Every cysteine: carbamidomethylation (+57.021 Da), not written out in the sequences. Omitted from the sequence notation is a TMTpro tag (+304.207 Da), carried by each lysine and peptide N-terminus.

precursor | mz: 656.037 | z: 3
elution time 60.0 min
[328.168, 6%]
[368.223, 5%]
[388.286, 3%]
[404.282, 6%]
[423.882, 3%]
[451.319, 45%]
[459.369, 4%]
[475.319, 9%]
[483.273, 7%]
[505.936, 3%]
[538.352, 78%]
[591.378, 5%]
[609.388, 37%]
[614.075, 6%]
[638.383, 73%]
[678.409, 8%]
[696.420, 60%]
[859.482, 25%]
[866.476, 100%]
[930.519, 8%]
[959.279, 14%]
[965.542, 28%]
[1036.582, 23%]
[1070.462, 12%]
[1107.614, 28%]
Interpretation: VAYPMVAAYSASK (0.99)
Modifications: only the fixed ones
Calculated mass: 1965.0891 Da
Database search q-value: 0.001
Species: Homo sapiens
Observed mass: 1965.089 Da
Fragment annotation: [(328.168, "int(PMV)"), (404.282, "b1"), (451.319, "y1"), (475.319, "b2"), (538.352, "y2"), (591.378, "y3-H2O"), (609.388, "y3"), (638.383, "b3"), (678.409, "y4-H2O"), (696.420, "y4"), (859.482, "y5"), (866.476, "b5"), (930.519, "y6"), (965.542, "b6"), (1036.582, "b7"), (1107.614, "b8")]

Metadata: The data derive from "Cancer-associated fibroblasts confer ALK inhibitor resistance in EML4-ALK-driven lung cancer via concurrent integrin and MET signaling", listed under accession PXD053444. The specimen is from Homo sapiens. The protease used was trypsin. Which instrument? Q Exactive.